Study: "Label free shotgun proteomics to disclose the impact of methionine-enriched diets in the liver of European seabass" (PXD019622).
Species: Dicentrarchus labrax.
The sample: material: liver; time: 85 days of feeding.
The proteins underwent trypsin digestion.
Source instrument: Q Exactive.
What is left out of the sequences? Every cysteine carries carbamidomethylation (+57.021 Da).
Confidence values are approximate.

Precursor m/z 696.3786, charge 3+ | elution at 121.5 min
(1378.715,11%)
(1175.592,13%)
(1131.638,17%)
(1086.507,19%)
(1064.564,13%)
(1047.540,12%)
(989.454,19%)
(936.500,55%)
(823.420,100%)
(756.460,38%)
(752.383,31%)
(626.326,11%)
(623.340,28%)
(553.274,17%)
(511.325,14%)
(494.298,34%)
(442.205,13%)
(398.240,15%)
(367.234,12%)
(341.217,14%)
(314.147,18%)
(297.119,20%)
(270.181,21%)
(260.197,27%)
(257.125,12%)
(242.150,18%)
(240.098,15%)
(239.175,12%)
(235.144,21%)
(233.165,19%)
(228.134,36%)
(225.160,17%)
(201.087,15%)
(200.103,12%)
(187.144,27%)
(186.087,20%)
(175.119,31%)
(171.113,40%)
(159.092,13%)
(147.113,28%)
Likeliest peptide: GLVQLAQGQQQLAEESFLK
ID confidence: 0.99
PTMs: none
Molecular formula: C92H151N25O30
Calculated monoisotopic mass: 2086.1059 Da
Mass error: +3.9 ppm
Cleavages seen: 12 of 18
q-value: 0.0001
Precursor neutral mass: 2086.114 Da
Residues the ladder does not order: G1-L2, A6-Q10, S16-F17
Annotated peaks: 147.113 y1, 260.197 y2, 494.298 y4, 623.340 y5, 752.383 y6, 823.420 y7, 936.500 y8, 1064.564 y9, 171.113 b2, 270.181 b3, 398.240 b4, 511.325 b5, 1047.540 y9-NH3, 1175.592 y10-NH3, 186.087 int. QG, 200.103 int. AQ, 201.087 int. AE, 228.134 int. VQ, 242.150 int. QL, 257.125 int. QQ, 314.147 int. QGQ, 341.217 int. LVQ, 442.205 int. QGQQ